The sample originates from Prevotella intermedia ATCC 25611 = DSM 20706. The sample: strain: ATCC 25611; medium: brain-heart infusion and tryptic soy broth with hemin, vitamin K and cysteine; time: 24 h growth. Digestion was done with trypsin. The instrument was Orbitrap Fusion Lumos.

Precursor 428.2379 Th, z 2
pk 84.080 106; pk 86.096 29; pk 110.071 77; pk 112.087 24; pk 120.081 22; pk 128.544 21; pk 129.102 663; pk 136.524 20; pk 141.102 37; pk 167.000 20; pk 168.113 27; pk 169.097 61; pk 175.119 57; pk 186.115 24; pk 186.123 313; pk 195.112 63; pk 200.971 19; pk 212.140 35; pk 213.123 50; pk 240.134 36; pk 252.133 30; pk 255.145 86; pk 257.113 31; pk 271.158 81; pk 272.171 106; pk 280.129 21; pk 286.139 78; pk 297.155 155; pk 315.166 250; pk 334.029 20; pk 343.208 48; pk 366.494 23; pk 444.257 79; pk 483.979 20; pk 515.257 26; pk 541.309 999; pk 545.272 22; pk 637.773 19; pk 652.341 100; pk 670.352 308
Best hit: GKEPTAPR (confidence 99%)
Molecular formula: C36H62N12O12; Calculated monoisotopic mass: 854.4610 Da; Share of listed intensity explained: 67%; Cleavages seen: 6 of 7; Precursor neutral mass: 854.461 Da; Order taken from the database: G1-K2
Interpreted peaks:
m/z 541.309: y5
m/z 186.123: b2
m/z 670.352: y6
m/z 315.166: b3
m/z 297.155: b3-H2O
m/z 84.080: imm(K-NH3)
m/z 272.171: y2
m/z 652.341: y6-H2O
m/z 255.145: y2-NH3
m/z 271.158: y5^2+
m/z 444.257: y4
m/z 169.097: b2-NH3
m/z 175.119: y1
m/z 343.208: y3
m/z 168.113: b2-H2O
m/z 112.087: imm(R-NH3)